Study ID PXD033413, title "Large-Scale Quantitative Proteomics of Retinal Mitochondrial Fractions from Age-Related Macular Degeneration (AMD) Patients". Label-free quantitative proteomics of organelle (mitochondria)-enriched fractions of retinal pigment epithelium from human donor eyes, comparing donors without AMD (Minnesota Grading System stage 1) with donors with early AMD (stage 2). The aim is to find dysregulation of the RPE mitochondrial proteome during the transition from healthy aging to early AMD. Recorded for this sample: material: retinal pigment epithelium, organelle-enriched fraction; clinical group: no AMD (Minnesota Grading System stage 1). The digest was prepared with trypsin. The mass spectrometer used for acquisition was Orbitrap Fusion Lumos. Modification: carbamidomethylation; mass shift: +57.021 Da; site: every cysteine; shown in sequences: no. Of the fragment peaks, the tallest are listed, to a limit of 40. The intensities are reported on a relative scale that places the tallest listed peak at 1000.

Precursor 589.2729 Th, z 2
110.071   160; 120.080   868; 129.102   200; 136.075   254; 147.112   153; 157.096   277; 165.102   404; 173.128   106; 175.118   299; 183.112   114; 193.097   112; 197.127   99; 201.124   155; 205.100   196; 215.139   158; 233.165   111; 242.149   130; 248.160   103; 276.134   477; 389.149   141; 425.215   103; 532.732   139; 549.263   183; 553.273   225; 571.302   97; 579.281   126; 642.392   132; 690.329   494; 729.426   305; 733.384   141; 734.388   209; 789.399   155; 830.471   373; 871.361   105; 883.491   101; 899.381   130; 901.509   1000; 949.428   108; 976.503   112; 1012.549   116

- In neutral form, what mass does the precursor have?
  That works out to 1176.531 Da: (m/z − 1.00728) × 2.

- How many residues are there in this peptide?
  It contains 9 residues.

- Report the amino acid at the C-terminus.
  Arginine, R.

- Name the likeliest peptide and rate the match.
  LDCVHQSYR (firm)

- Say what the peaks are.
  110.071	Imm-H
136.075	Imm-Y
175.118	y1+
201.124	a2+
389.149	b3+
425.215	y3+
532.732	y8++
553.273	y4+
690.329	y5+
789.399	y6+
949.428	y7+

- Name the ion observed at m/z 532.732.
  The peak at m/z 532.732 comes from y8++, that is, the last 8 residues (DCVHQSYR), charge 2+.